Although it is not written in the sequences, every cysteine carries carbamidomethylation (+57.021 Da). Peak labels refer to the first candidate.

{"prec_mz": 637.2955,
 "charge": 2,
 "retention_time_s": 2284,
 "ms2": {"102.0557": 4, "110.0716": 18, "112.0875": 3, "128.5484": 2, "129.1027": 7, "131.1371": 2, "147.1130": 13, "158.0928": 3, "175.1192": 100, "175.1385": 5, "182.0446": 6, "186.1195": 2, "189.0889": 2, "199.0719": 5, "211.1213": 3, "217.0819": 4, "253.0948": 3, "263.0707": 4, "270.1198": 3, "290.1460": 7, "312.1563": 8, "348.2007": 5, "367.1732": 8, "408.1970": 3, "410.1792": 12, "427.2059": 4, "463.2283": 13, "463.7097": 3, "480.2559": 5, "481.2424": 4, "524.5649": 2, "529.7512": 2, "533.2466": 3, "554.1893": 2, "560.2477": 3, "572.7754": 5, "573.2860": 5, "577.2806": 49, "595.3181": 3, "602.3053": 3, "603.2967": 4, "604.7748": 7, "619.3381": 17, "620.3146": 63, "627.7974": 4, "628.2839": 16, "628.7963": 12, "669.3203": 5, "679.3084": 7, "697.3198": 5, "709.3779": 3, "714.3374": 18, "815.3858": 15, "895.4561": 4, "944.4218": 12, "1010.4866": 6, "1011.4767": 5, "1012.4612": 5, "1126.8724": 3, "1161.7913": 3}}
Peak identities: 175.1192 y1+ | 577.2806 y5+ | 714.3374 y6+ | 815.3858 y7+ | 408.1970 y7++ | 944.4218 y8+ | 572.7754 y10++ | 217.0819 b2+ | 697.3198 b6+ | 158.0928 y1-NH3+ | 463.7097 y8-H2O++ | 199.0719 b2-H2O+ | 312.1563 b3-H2O+ | 679.3084 b6-H2O+ | 102.0557 a1+ | 189.0889 a2+ | 669.3203 a6+ | 628.2839 parent-H2O++ | 481.2424 int IETH | 110.0716 imm. H | 112.0875 imm. R-NH3
Candidate peptides: {"ESIETHPMSSR": "secure"}
Monoisotopic mass: 1272.5769 Da
Error: -0.3 ppm
Intensity explained: 52%
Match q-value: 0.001
From protein: Uncharacterized protein (RL0239, Q1MMS4)

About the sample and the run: Proteolysis was carried out with trypsin. Instrument = Orbitrap Exploris 480; fragmentation = HCD.